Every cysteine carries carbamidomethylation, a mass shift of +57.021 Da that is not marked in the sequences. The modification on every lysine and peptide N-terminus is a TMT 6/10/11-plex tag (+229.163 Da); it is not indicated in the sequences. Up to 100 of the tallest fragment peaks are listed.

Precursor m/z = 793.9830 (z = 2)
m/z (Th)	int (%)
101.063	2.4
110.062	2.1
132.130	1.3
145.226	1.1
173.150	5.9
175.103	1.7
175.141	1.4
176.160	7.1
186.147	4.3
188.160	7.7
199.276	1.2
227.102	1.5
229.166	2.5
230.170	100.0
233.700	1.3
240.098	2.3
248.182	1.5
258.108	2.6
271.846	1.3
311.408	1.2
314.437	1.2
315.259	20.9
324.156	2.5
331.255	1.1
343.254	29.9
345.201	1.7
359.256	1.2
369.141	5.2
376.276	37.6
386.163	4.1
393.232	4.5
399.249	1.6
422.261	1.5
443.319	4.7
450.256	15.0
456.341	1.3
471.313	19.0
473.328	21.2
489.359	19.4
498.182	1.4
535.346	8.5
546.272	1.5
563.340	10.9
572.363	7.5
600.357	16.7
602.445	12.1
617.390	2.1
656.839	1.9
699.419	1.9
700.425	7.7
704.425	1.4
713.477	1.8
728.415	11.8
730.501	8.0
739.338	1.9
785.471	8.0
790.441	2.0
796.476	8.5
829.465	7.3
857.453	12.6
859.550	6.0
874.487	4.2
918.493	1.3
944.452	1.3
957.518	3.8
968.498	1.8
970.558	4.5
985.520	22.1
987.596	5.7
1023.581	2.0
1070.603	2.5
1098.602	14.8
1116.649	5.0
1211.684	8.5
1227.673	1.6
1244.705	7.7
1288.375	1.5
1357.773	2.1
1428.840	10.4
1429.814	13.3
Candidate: LQEQEQLLK (99%)
Modified residues: only the fixed ones
Molecular formula: C65[13C]8H125N15[15N]2O21
Theoretical neutral mass: 1585.9445 Da
Bond coverage: 8 of 8
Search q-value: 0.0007
From protein: Guanylate-binding protein 1 (GBP1, P32455)
Residues: 554-562
Species: Homo sapiens
Precursor neutral mass: 1585.951 Da
Peak annotations:
376.276  y1
489.359  y2
602.445  y3
730.501  y4
859.550  y5
987.596  y6
1116.649  y7
1244.705  y8
343.254  b1
471.313  b2
600.357  b3
728.415  b4
857.453  b5
985.520  b6
1098.602  b7
1211.684  b8
713.477  y4-NH3
1227.673  y8-NH3
968.498  b6-NH3
315.259  a1
443.319  a2
572.363  a3
829.465  a5
957.518  a6
1070.603  a7
785.471  p-NH3++
240.098  int. QE-H2O
258.108  int. QE
230.170  intact tag

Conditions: Origin (species): Homo sapiens. Sample conditions: material: secretome (cell culture supernatant). Cleaved with trypsin. Tandem mass spectra were obtained on Q Exactive.